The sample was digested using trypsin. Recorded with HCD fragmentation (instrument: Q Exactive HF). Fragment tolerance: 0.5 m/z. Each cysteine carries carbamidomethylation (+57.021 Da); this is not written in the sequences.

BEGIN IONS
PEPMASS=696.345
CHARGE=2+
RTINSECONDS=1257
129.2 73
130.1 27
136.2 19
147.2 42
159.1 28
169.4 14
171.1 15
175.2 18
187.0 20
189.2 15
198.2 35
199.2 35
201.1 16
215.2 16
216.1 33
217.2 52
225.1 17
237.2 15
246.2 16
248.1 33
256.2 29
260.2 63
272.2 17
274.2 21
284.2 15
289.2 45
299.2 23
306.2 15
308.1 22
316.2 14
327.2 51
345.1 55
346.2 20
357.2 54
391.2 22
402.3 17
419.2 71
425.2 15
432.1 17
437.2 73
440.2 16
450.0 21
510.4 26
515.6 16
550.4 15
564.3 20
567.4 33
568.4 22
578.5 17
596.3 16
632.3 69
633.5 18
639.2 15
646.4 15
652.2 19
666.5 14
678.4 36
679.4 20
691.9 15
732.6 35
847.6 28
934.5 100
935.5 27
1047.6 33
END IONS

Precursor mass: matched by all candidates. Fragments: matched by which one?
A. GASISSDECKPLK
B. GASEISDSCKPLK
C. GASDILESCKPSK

Answer: B
The matched b and y ions number 6 for A, 11 for B and 4 for C.

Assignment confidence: 0.99
Matched peaks: 147.2: y1 +K; 260.2: y2 +L; 357.2: y3 +P; 732.6: y6 +SCK; 847.6: y7 +D; 934.5: y8 +S; 1047.6: y9 +I; 216.1: b3 +GAS; 345.1: b4 +E; 198.2: b3-H2O; 327.2: b4-H2O; 440.2: b5-H2O; 129.2: b2 or y1-H2O; 935.5: y8+i